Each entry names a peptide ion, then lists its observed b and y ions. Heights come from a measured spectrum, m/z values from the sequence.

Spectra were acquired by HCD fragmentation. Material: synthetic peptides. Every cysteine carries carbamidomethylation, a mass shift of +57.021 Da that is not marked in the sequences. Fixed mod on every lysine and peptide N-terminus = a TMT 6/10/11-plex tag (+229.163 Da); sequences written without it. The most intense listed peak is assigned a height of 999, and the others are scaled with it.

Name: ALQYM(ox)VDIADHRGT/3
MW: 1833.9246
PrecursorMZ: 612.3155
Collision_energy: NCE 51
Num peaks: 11
235.627 10 y4(2+)
301.207 729 b1
333.188 80 y3
414.291 829 b2
470.247 569 y4
542.350 999 b3
585.274 20 y5
656.311 40 y6
705.413 190 b4
769.395 30 y7
884.422 10 y8

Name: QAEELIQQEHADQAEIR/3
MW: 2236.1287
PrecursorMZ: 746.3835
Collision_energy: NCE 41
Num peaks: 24
175.119 290 y1
288.203 430 y2
358.229 250 b1
417.246 30 y3
429.266 200 b2
470.236 50 y8(2+)
488.283 60 y4
558.308 370 b3
616.341 340 y5
687.351 999 b4
718.373 10 b10(2+)
731.368 130 y6
800.435 529 b5
802.405 210 y7
811.405 20 b12(2+)
913.519 140 b6
939.464 120 y8
940.461 50 y16(2+)
1041.578 50 b7
1068.507 50 y9
1169.636 10 b8
1196.565 30 y10
1298.679 10 b9
1324.624 20 y11

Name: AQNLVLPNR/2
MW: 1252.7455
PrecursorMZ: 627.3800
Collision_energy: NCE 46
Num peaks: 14
175.119 480 y1
289.162 30 y2
301.207 280 b1
386.215 300 y3
429.266 310 b2
499.299 120 y4
543.309 999 b3
598.367 80 y5
656.393 659 b4
711.451 80 y6
755.461 270 b5
825.494 50 y7
868.545 40 b6
953.553 40 y8

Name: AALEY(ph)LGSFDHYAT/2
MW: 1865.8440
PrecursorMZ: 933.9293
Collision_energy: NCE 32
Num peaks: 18
301.207 120 b1
372.244 120 b2
485.328 80 b3
491.225 210 y4
606.252 80 y5
614.371 230 b4
757.350 589 b11(2+)
838.882 999 b12(2+)
840.352 30 y7
857.401 230 b5
874.400 460 b13(2+)
897.374 80 y8
970.485 210 b6
1027.506 80 b7
1114.538 120 b8
1253.487 30 y10
1261.607 70 b9
1376.634 450 b10

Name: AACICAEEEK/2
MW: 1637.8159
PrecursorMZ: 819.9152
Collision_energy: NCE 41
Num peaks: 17
301.207 849 b1
372.244 609 b2
376.276 539 y1
505.318 260 y2
532.275 999 b3
634.361 310 y3
645.359 340 b4
763.404 210 y4
805.390 430 b5
834.441 170 y5
876.427 160 b6
994.471 280 y6
1005.469 240 b7
1107.555 80 y7
1134.512 140 b8
1263.555 60 b9
1267.586 60 y8

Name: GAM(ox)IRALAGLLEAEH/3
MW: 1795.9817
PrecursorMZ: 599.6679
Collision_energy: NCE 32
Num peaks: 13
156.077 999 y1
285.119 100 y2
356.156 100 y3
387.728 20 b5(2+)
485.199 30 y4
505.264 10 b3
543.818 30 b9(2+)
598.283 20 y5
656.902 120 b11(2+)
721.424 220 b12(2+)
756.942 130 b13(2+)
768.389 10 y7
821.463 230 b14(2+)

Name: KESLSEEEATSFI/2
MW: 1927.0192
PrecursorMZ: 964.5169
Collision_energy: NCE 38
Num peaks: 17
132.102 20 y1
279.170 120 y2
566.834 290 b6(2+)
587.428 60 b1
631.356 579 b7(2+)
695.877 999 b8(2+)
716.471 50 b2
731.396 500 b9(2+)
781.919 100 b10(2+)
803.503 40 b3
825.435 30 b11(2+)
916.587 50 b4
1003.619 30 b5
1132.661 50 b6
1261.704 60 b7
1390.747 60 b8
1461.784 30 b9

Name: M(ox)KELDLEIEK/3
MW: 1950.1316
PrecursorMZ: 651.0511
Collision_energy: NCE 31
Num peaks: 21
367.735 30 b2(2+)
376.276 270 y1
377.206 30 b1
432.257 150 b3(2+)
488.799 130 b4(2+)
505.318 390 y2
546.312 999 b5(2+)
602.854 170 b6(2+)
618.402 420 y3
667.375 420 b7(2+)
723.918 160 b8(2+)
747.445 290 y4
787.974 170 y9(2+)
860.529 839 y5
975.556 160 y6
1088.640 100 y7
1091.617 30 b5
1204.701 10 b6
1217.683 40 y8
1333.744 20 b7
1575.870 30 b9

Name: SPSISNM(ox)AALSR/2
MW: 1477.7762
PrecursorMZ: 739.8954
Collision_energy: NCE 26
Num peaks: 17
175.119 250 y1
262.151 50 y2
317.202 999 b1
375.235 30 y3
501.287 80 b3
581.798 150 y11(2+)
614.371 120 b4
701.403 90 b5
815.446 70 b6
865.420 100 y8
962.481 50 b7
978.504 60 y9
1033.519 70 b8
1104.556 90 b9
1162.589 689 y11
1217.640 80 b10
1304.672 80 b11

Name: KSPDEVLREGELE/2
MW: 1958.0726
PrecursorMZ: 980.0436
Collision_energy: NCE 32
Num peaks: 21
148.060 60 y1
261.145 80 y2
557.829 220 b6(2+)
587.428 989 b1
614.371 170 b7(2+)
674.460 340 b2
692.422 230 b8(2+)
732.352 80 y6
756.943 200 b9(2+)
785.454 80 b10(2+)
845.436 130 y7
849.975 739 b11(2+)
886.540 999 b4
906.517 300 b12(2+)
944.505 300 y8
1015.582 230 b5
1073.547 879 y9
1114.651 110 b6
1227.735 50 b7
1285.627 230 y11
1372.659 270 y12

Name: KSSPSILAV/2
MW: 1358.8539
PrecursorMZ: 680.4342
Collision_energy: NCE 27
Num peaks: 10
189.123 30 y2
302.207 20 y3
473.292 60 b5(2+)
529.834 390 b6(2+)
586.376 989 b7(2+)
599.376 10 y6
621.895 999 b8(2+)
761.492 20 b3
1058.661 30 b6
1171.745 10 b7

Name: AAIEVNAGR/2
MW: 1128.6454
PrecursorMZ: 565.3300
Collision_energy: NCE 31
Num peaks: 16
175.119 400 y1
232.140 60 y2
301.207 460 b1
303.178 90 y3
372.244 390 b2
417.220 70 y4
485.328 360 b3
516.289 639 y5
614.371 999 b4
645.331 250 y6
713.440 460 b5
758.416 250 y7
827.482 350 b6
829.453 569 y8
898.520 240 b7
955.541 290 b8

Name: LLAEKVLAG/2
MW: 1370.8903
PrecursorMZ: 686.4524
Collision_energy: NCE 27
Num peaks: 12
343.254 240 b1
456.338 130 b2
507.342 140 b5(2+)
527.375 60 b3
556.876 470 b6(2+)
613.418 999 b7(2+)
648.936 849 b8(2+)
656.418 80 b4
716.487 80 y5
845.529 40 y6
916.567 70 y7
1029.651 90 y8

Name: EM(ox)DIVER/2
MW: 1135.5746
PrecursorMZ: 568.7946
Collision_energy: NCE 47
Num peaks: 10
175.119 999 y1
304.162 90 y2
359.213 225 b1
403.230 67 y3
506.248 22 b2
516.314 584 y4
621.275 168 b3
631.341 101 y5
734.359 45 b4
833.428 11 b5